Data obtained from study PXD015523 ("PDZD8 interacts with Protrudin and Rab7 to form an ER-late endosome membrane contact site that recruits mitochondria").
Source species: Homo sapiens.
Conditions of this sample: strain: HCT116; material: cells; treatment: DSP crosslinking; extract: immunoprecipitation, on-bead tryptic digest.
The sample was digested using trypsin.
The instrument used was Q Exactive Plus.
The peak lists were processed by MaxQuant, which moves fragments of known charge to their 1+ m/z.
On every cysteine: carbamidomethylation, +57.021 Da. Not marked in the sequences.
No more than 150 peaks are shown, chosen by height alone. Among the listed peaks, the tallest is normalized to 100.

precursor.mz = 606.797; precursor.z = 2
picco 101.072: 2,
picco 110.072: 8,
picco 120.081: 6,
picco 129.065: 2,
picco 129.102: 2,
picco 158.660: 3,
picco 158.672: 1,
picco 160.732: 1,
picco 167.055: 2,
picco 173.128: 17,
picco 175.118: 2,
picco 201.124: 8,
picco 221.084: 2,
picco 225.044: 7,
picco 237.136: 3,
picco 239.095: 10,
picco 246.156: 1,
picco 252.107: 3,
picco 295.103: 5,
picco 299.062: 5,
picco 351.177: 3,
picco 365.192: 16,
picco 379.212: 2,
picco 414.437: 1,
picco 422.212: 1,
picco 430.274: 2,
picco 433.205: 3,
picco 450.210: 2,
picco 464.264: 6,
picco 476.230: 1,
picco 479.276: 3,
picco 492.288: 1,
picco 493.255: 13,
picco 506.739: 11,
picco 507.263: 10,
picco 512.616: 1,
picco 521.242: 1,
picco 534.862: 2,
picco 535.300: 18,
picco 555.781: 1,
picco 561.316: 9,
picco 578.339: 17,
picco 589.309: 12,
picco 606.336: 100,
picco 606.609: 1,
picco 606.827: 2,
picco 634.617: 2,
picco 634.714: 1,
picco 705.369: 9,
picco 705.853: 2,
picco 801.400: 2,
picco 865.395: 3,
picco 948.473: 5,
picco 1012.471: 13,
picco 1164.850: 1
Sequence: TVFCM[Oxidation]QLAAR, probability 99%
PTMs: oxidation on M5
Molecular formula: C51H85N15O15S2
Intensity explained: 23%
Cleavages seen: 6 of 9
Stretches of unproven order: T1-V2, M5-Q6, L7-A8
Matched peaks: 101.072 Q immonium | 120.081 F immonium | 173.128 a2 | 175.118 y1 | 201.124 b2 | 246.156 y2 | 430.274 y4 | 433.205 y7 2+ | 506.739 y8 2+ | 705.369 y6 | 801.400 y7-CH4SO | 865.395 y7 | 948.473 y8-CH4SO | 1012.471 y8